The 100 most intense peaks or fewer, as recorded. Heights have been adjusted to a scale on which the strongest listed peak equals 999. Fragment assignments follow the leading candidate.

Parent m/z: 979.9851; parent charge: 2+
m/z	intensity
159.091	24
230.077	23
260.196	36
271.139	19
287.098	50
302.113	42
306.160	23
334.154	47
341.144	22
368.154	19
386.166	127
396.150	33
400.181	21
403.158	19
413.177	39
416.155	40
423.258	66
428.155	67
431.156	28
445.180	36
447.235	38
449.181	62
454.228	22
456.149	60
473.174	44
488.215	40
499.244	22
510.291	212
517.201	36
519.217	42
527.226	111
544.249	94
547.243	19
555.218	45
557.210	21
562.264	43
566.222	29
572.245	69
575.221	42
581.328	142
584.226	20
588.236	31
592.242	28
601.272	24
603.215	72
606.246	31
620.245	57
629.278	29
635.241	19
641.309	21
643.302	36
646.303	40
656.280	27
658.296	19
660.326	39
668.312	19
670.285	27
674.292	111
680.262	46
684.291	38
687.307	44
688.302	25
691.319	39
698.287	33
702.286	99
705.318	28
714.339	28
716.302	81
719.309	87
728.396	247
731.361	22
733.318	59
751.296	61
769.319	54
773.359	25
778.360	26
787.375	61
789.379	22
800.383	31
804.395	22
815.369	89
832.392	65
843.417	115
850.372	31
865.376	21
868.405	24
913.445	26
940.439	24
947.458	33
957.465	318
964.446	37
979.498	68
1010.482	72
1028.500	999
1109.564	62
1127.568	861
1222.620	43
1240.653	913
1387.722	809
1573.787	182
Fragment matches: 260.196 is y2 +LK; 423.258 is y3 +Y; 510.291 is y4 +S; 581.328 is y5 +A; 728.396 is y6 +F; 843.417 is y7 +D; 957.465 is y8 +N; 1028.500 is y9 +A; 1127.568 is y10 +V; 1240.653 is y11 +L; 1387.722 is y12 +F; 1573.787 is y13 +W; 271.139 is b3 +VGN; 386.166 is b4 +D; 572.245 is b5 +W; 719.309 is b6 +F; 832.392 is b7 +L; 940.439 is y8-NH3; 1010.482 is y9-H2O; 1109.564 is y10-H2O; 368.154 is b4-H2O; 555.218 is b5-NH3; 702.286 is b6-NH3; 815.369 is b7-NH3; 913.445 is b8-H2O; 544.249 is a5; 691.319 is a6; 804.395 is a7; 230.077 is ND internal; 287.098 is GND internal; 302.113 is DW internal; 306.160 is WF-CO internal; 334.154 is WF internal; 400.181 is VAND internal; 416.155 is NDW internal; 447.235 is WFL internal; 449.181 is DWF internal; 473.174 is GNDW internal; 562.264 is DWFL internal; 159.091 is immonium W
Assignment: VGNDWFLVANDFASYLK, almost certain, 99%
Backbone bonds with an ion: 13 of 16
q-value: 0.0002

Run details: Derived from Polytomella sp. SAG 198.80. Recorded for this sample: strain: SAG 198.80; material: cells; medium: HBP medium with butyrate (1 gC/L); time: exponential growth phase. enzyme=trypsin. Acquired on Q Exactive HF.